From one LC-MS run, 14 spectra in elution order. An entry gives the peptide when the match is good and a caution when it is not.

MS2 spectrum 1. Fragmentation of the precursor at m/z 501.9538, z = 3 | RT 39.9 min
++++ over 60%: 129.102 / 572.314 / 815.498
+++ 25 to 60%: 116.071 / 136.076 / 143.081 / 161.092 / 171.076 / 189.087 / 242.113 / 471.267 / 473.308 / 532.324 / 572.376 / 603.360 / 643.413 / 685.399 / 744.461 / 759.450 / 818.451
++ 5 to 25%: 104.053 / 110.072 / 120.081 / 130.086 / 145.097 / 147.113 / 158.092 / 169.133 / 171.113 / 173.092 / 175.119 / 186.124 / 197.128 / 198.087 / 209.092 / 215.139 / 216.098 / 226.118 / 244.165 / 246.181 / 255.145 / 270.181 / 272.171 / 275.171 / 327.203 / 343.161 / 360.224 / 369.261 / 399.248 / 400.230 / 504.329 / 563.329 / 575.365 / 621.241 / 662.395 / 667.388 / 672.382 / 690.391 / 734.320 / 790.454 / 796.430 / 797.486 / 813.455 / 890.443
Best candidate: RVLYASQLTAQPR via the M+1 peak
Reliability: secure
Peak identities: 175.119 [y1 +R], 272.171 [y2 +P], 400.230 [y3 +Q], 471.267 [y4 +A], 572.314 [y5 +T], 685.399 [y6 +L], 813.455 [y7 +Q], 369.261 [b3 +RVL], 532.324 [b4 +Y], 603.360 [b5 +A], 690.391 [b6 +S], 818.451 [b7 +Q], 158.092 [y1-NH3], 255.145 [y2-NH3], 667.388 [y6-H2O], 796.430 [y7-NH3], 120.081 [b2-NH3++], 672.382 [b6-H2O], 504.329 [a4], 575.365 [a5], 662.395 [a6], 790.454 [a7], 136.076 [imm Y]

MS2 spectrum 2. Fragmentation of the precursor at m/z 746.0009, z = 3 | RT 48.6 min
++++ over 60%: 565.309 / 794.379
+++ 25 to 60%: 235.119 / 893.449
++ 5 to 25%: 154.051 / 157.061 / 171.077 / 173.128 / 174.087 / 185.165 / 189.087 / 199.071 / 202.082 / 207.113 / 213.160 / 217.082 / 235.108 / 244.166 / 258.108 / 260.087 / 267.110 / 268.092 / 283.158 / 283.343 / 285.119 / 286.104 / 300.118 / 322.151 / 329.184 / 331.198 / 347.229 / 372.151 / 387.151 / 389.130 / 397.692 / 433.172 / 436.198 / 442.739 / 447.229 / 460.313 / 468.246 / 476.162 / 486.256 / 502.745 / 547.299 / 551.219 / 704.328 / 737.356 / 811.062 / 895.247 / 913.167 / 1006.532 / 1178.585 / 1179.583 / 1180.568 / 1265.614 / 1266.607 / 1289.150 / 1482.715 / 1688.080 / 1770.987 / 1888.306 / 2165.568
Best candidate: NSTSESFSESGDLVGGDPHSPK via the M+2 peak
Reliability: probable
Peak identities: 244.166 [y2 +PK], 331.198 [y3 +S], 565.309 [y5 +PH], 283.158 [y5++], 737.356 [y7 +GD], 794.379 [y8 +G], 397.692 [y8++], 893.449 [y9 +V], 447.229 [y9++], 1006.532 [y10 +L], 1178.585 [y12 +GD], 1265.614 [y13 +S], 202.082 [b2 +NS], 547.299 [y5-H2O], 285.119 [b3-H2O], 286.104 [b3-NH3], 372.151 [b4-H2O], 174.087 [a2], 171.077 [ST-H2O internal], 185.165 [LV-CO internal], 189.087 [ST internal], 199.071 [SE-H2O internal], 207.113 [SF-CO internal], 213.160 [LV internal], 217.082 [SE internal], 235.108 [SF internal], 235.119 [PH internal], 260.087 [SGD internal], 322.151 [PHS internal], 389.130 [ESGD internal], 1179.583 [y12 isotope], 1266.607 [y13 isotope]

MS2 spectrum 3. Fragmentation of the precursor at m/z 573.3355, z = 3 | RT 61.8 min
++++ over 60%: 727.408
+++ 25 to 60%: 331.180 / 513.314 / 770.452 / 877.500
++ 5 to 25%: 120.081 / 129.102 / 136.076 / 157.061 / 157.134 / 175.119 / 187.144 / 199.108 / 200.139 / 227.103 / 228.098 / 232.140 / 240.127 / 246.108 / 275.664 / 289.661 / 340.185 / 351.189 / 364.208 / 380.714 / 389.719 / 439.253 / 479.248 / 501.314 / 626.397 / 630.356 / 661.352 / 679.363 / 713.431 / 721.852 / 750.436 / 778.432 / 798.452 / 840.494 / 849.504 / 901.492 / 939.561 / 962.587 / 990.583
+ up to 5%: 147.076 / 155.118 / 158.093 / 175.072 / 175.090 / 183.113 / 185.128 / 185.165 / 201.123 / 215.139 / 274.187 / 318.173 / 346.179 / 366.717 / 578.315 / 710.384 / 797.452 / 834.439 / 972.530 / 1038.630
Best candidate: RGHQVTVVIPEINVR via the M+1 peak
Reliability: secure
Peak identities: 175.119 [y1 +R], 274.187 [y2 +V], 501.314 [y4 +IN], 630.356 [y5 +E], 727.408 [y6 +P], 364.208 [y6++], 840.494 [y7 +I], 939.561 [y8 +V], 1038.630 [y9 +V], 351.189 [b3 +RGH], 479.248 [b4 +Q], 240.127 [b4++], 578.315 [b5 +V], 289.661 [b5++], 679.363 [b6 +T], 340.185 [b6++], 778.432 [b7 +V], 389.719 [b7++], 877.500 [b8 +V], 439.253 [b8++], 990.583 [b9 +I], 158.093 [y1-NH3], 710.384 [y6-NH3], 661.352 [b6-H2O], 331.180 [b6-H2O++], 380.714 [b7-H2O++], 750.436 [a7], 849.504 [a8], 962.587 [a9], 183.113 [VT-H2O internal], 199.108 [PE-CO internal], 201.123 [VT internal], 227.103 [PE internal]

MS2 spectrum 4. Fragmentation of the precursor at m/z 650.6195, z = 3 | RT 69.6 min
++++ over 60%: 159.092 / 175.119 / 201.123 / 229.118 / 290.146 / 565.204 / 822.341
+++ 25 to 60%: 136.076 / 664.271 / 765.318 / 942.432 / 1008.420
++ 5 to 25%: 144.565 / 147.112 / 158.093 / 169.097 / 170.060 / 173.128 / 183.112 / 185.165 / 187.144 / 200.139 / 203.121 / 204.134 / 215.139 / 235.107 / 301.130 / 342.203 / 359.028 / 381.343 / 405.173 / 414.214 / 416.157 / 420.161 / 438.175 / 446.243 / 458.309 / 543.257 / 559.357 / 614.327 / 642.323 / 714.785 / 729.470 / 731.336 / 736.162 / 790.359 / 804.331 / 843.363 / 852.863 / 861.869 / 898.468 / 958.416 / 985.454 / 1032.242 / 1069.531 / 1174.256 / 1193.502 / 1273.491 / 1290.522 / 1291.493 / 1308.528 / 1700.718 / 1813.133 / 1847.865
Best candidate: VELYHN[+0.9840]GQWGTVC[+57.0215]DDR
Reliability: probable
Peak identities: 175.119 [y1 +R], 290.146 [y2 +D], 405.173 [y3 +D], 565.204 [y4 +C[+57.0215]], 664.271 [y5 +V], 765.318 [y6 +T], 822.341 [y7 +G], 1008.420 [y8 +W], 1193.502 [y10 +GQ], 1308.528 [y11 +N[+0.9840]], 229.118 [b2 +VE], 342.203 [b3 +L], 642.323 [b5 +YH], 942.432 [b8 +N[+0.9840]GQ], 158.093 [y1-NH3], 804.331 [y7-H2O], 1290.522 [y11-H2O], 1291.493 [y11-NH3], 714.785 [y12-NH3++], 852.863 [y14-NH3++], 201.123 [a2], 614.327 [a5], 301.130 [YH internal], 414.214 [LYH internal], 416.157 [YHN[+0.9840] internal], 438.175 [HN[+0.9840]GQ internal], 543.257 [ELYH internal], 136.076 [imm Y], 159.092 [imm W]

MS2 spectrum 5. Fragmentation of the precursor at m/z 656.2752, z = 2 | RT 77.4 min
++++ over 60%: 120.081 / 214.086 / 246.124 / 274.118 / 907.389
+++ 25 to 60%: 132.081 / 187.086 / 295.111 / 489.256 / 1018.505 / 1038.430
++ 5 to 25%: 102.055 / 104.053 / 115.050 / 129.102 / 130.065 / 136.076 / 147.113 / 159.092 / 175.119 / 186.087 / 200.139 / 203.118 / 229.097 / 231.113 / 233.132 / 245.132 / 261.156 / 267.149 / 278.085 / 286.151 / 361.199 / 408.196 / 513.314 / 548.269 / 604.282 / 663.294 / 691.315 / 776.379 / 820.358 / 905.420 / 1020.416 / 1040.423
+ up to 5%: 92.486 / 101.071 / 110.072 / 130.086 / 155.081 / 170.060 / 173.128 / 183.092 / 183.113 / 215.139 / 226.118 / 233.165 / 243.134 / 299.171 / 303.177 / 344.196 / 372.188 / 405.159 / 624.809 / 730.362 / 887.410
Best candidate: SWMSESDWQR
Reliability: secure
Peak identities: 175.119 [y1 +R], 303.177 [y2 +Q], 489.256 [y3 +W], 604.282 [y4 +D], 691.315 [y5 +S], 820.358 [y6 +E], 907.389 [y7 +S], 1038.430 [y8 +M], 274.118 [b2 +SW], 405.159 [b3 +M], 286.151 [y2-NH3], 1020.416 [y8-H2O], 246.124 [a2], 101.071 [imm Q], 102.055 [imm E], 104.053 [imm M], 159.092 [imm W]

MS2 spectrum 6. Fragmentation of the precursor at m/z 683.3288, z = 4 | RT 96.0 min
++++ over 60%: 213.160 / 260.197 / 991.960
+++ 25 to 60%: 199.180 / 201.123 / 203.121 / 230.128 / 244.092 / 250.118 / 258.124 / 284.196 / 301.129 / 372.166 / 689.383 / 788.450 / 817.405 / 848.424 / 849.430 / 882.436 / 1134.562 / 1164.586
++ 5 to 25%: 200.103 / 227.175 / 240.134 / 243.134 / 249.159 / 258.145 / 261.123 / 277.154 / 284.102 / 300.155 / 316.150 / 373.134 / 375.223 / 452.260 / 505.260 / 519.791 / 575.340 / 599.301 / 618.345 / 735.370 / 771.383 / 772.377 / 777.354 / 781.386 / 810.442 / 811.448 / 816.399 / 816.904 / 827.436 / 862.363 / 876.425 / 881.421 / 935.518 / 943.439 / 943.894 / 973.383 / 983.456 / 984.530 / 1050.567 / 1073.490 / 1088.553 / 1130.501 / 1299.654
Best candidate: VLAWNYPTGREDDSDKFC[+57.0215]SLDLK via the M+1 peak
Reliability: secure
Peak identities: 260.197 [y2 +LK], 375.223 [y3 +D], 575.340 [y5 +SL], 735.370 [y6 +C[+57.0215]], 882.436 [y7 +F], 943.439 [y16++], 991.960 [y17++ +P], 1073.490 [y18++ +Y], 213.160 [b2 +VL], 284.196 [b3 +A], 316.150 [SLD internal], 372.166 [AWN internal]

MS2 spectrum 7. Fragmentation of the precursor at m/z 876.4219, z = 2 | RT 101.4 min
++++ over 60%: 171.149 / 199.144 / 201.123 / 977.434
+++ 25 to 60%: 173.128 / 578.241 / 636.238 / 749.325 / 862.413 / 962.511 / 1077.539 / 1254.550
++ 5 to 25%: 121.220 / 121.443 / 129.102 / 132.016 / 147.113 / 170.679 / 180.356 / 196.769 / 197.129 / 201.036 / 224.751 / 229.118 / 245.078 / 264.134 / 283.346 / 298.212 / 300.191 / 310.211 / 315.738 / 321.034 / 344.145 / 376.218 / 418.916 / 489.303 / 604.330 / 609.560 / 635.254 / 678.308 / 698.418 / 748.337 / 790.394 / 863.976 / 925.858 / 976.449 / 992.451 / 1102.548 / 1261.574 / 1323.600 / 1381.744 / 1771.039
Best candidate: SLVEDMDSGTLDISAAK
Reliability: secure
Peak identities: 147.113 [y1 +K], 376.218 [y4 +SAA], 489.303 [y5 +I], 604.330 [y6 +D], 962.511 [y10], 1077.539 [y11 +D], 1323.600 [y13 +DM], 201.123 [b2 +SL], 300.191 [b3 +V], 129.102 [y1-H2O], 173.128 [a2], 344.145 [VED internal]

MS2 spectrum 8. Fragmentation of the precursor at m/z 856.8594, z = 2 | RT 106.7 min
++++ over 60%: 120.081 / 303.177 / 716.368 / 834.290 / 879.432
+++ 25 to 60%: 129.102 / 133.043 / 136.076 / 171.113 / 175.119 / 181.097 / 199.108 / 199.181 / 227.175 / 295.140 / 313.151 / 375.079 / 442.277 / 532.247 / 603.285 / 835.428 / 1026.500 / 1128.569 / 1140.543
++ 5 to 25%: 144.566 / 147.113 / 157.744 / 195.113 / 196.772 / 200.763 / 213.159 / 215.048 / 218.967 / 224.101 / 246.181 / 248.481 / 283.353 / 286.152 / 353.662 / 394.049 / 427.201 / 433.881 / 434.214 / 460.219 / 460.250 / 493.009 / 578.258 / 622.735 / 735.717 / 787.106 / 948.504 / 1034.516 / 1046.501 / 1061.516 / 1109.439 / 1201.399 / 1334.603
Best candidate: C[+39.9949]AC[+57.0215]PTNFYLANDQR
Reliability: favoured
Peak identities: 175.119 [y1 +R], 303.177 [y2 +Q], 532.247 [y4 +ND], 603.285 [y5 +A], 716.368 [y6 +L], 879.432 [y7 +Y], 1026.500 [y8 +F], 1140.543 [y9 +N], 215.048 [b2 +C[+39.9949]A], 375.079 [b3 +C[+57.0215]], 834.290 [b7], 286.152 [y2-NH3], 171.113 [PT-CO internal], 181.097 [PT-H2O internal], 199.108 [PT internal], 295.140 [PTN-H2O internal], 313.151 [PTN internal], 460.219 [PTNF internal], 120.081 [imm F], 133.043 [imm C(cam)], 136.076 [imm Y]

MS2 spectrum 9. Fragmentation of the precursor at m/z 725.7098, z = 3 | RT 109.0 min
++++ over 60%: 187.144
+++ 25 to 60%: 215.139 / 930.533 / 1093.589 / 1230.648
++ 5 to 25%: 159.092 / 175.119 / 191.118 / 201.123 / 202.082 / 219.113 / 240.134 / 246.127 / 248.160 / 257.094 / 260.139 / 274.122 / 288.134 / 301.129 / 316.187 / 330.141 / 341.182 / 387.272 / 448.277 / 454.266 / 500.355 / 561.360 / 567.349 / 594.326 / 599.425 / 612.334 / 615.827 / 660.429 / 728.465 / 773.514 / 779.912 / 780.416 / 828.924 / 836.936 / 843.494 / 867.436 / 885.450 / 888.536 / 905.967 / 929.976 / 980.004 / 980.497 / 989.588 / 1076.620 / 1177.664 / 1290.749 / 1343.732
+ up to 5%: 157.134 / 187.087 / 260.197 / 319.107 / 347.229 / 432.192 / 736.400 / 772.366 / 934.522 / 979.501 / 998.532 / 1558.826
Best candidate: TLTWNSGALHYSDEVILVR via the M+1 peak
Reliability: probable
Peak identities: 175.119 [y1 +R], 387.272 [y3 +LV], 500.355 [y4 +I], 599.425 [y5 +V], 728.465 [y6 +E], 843.494 [y7 +D], 930.533 [y8 +S], 1093.589 [y9 +Y], 1230.648 [y10 +H], 615.827 [y10++], 1343.732 [y11 +L], 736.400 [y13++ +GA], 1558.826 [y14 +S], 779.912 [y14++], 836.936 [y15++ +N], 929.976 [y16++ +W], 980.497 [y17++ +T], 215.139 [b2 +TL], 316.187 [b3 +T], 187.144 [a2], 202.082 [NS internal], 260.139 [TW-CO internal], 288.134 [TW internal], 301.129 [WN internal], 330.141 [NSGA internal], 159.092 [imm W], 780.416 [y14++ isotope]

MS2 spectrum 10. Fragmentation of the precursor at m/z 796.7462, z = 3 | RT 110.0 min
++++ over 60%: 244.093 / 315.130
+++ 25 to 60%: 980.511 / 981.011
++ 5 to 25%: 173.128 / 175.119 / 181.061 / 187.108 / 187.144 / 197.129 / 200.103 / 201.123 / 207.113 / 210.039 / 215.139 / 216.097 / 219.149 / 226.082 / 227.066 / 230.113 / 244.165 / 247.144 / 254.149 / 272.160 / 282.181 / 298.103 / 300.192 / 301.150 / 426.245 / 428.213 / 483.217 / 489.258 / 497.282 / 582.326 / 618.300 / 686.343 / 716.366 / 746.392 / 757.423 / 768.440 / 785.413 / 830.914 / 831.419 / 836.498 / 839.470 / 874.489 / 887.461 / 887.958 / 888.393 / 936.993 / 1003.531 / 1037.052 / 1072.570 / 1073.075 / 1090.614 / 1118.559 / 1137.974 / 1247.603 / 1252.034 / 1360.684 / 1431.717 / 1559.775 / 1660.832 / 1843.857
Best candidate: DQAISVLTQAIEDEKKEQWR via the M+1 peak
Reliability: secure
Peak identities: 175.119 [y1 +R], 489.258 [y3 +QW], 618.300 [y4 +E], 746.392 [y5 +K], 874.489 [y6 +K], 1003.531 [y7 +E], 1118.559 [y8 +D], 1247.603 [y9 +E], 1360.684 [y10 +I], 1431.717 [y11 +A], 716.366 [y11++], 1559.775 [y12 +Q], 1660.832 [y13 +T], 830.914 [y13++], 887.461 [y14++ +L], 936.993 [y15++ +V], 980.511 [y16++ +S], 1037.052 [y17++ +I], 1072.570 [y18++ +A], 244.093 [b2 +DQ], 315.130 [b3 +A], 428.213 [b4 +I], 226.082 [b2-H2O], 227.066 [b2-NH3], 298.103 [b3-NH3], 216.097 [a2], 173.128 [IS-CO internal], 187.108 [SV internal], 187.144 [LT-CO internal], 197.129 [LT-H2O internal], 200.103 [QA internal], 201.123 [IS internal], 215.139 [LT internal], 230.113 [TQ internal], 254.149 [AIS-H2O internal], 272.160 [AIS internal], 282.181 [ISV-H2O internal], 300.192 [ISV internal], 301.150 [TQA internal], 831.419 [y13++ isotope], 887.958 [y14++ isotope], 981.011 [y16++ isotope], 1073.075 [y18++ isotope]

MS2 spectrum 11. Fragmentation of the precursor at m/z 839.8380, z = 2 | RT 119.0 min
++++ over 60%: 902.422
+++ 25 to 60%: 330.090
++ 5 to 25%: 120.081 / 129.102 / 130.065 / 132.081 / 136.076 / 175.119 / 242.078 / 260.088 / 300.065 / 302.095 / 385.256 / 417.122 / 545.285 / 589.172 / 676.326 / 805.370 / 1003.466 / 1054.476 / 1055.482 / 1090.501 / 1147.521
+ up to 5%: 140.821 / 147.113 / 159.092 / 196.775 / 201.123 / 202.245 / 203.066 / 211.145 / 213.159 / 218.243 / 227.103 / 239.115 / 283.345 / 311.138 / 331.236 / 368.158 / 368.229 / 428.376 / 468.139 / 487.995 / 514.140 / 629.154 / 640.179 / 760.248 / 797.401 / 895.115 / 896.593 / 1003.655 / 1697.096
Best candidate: C[+39.9949]WSDGSTPEMC[+57.0215]PIR
Reliability: favoured
Peak identities: 175.119 [y1 +R], 385.256 [y3 +PI], 545.285 [y4 +C[+57.0215]], 676.326 [y5 +M], 805.370 [y6 +E], 902.422 [y7 +P], 1003.466 [y8 +T], 1090.501 [y9 +S], 1147.521 [y10 +G], 330.090 [b2 +C[+39.9949]W], 417.122 [b3 +S], 589.172 [b5 +DG], 368.229 [y3-NH3], 514.140 [b4-H2O], 302.095 [a2], 203.066 [SD internal], 211.145 [PI internal], 227.103 [PE internal], 242.078 [SDG-H2O internal], 260.088 [SDG internal], 159.092 [imm W]

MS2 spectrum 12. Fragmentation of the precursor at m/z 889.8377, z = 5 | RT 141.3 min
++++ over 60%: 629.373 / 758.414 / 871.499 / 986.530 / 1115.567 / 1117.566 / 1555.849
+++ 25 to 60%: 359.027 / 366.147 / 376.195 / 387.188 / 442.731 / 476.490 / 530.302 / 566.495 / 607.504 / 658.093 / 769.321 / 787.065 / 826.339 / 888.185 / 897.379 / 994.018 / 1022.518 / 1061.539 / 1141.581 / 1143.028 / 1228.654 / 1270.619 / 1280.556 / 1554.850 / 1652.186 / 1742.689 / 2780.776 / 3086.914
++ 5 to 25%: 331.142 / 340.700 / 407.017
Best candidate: MFSEAGAC[+57.0215]QLWVEEKEQWLHGMEIPTKLEDLEVVQQR via the M+1 peak
Reliability: probable
Peak identities: 530.302 [y4], 629.373 [y5 +V], 758.414 [y6 +E], 871.499 [y7 +L], 986.530 [y8 +D], 1115.567 [y9 +E], 1228.654 [y10 +L], 1554.850 [y13 +PTK], 1061.539 [y18++], 366.147 [b3 +MFS], 387.188 [EEK internal], 1555.849 [y13 isotope]

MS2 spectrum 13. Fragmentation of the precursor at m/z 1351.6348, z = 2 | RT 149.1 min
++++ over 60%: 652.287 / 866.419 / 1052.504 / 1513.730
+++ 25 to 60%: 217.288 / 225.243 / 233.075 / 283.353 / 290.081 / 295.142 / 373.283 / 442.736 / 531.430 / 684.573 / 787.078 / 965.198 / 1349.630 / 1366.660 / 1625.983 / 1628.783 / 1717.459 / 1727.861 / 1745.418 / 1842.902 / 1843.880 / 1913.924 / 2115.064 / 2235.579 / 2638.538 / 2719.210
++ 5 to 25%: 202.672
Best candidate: VEAC[+57.0215]ETVADTLFNTVWTLGC[+57.0215]RPY
Reliability: probable
Peak identities: 652.287 [y5], 866.419 [y7 +TL], 1052.504 [y8 +W], 1366.660 [y11 +NTV], 1513.730 [y12 +F], 1727.861 [y14 +TL], 1842.902 [y15 +D], 1913.924 [y16 +A], 1349.630 [y11-NH3], 290.081 [C[+57.0215]E internal]

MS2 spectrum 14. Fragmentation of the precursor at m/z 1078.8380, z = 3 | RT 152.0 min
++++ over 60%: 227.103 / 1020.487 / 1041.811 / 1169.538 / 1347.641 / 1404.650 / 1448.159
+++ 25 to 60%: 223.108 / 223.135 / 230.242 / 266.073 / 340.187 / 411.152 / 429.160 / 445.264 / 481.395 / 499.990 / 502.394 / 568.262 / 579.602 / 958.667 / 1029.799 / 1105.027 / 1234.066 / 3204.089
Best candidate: LPESNNLEEFWENLLN[+0.9840]GVDMVTEDNRR
Reliability: favoured
Other possibilities: LPESNNLEEFWEN[+0.9840]LLNGVDMVTEDNRR, outside chance
Positional isomers that this scan does not fully resolve.
Peak identities (top candidate): 445.264 [y3 +NRR], 223.135 [y3++], 1020.487 [y8], 568.262 [y9++ +D], 1105.027 [y18++], 1169.538 [y19++ +E], 1234.066 [y20++ +E], 1347.641 [y22++ +NL], 1404.650 [y23++ +N], 1448.159 [y24++ +S], 340.187 [b3 +LPE], 227.103 [PE internal]

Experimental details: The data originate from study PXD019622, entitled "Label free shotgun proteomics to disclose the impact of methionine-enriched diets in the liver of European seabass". The sample under study is from Dicentrarchus labrax. Proteins were proteolysed with trypsin. Instrument for these spectra: Q Exactive.